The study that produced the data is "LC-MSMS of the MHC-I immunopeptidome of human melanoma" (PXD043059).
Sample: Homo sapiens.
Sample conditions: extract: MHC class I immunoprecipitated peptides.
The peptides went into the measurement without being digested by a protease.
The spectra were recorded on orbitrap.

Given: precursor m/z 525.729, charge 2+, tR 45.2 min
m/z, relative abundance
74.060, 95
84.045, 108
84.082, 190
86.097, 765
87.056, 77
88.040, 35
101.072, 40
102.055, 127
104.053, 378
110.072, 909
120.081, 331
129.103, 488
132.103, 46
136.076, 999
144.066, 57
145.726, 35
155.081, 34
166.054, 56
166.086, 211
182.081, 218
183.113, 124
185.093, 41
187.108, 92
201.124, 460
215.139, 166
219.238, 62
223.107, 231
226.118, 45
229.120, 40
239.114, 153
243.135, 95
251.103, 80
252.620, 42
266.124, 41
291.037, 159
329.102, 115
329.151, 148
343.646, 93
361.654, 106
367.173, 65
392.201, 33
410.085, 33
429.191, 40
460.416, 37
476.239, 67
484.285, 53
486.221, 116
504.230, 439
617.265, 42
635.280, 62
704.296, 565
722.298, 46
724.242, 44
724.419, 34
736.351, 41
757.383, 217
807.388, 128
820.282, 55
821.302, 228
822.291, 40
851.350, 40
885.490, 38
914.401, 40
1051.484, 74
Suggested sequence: HTAGHMSYF
Est. probability: 99%
Modified residues: none
Chemical formula: C47H63N13O13S
Calculated monoisotopic mass: 1049.4389 Da
Explained intensity: 51%
Cleavages seen: 6 of 8
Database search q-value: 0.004
Observed mass: 1049.443 Da
Stretches of unproven order: H1-T2, A3-G4
Identified fragments:
imm(T) 74.060
imm(M) 104.053
imm(H) 110.072
imm(F) 120.081
imm(Y) 136.076
y1 166.086
internal SY-CO 223.107
b2 239.114
internal SY 251.103
b5^2 252.620
internal AGH 266.124
y2 329.151
b7^2 361.654
b4 367.173
a5 476.239
b5-H2O 486.221
b5 504.230
b6-H2O 617.265
b6 635.280
b7-H2O 704.296
b7 722.298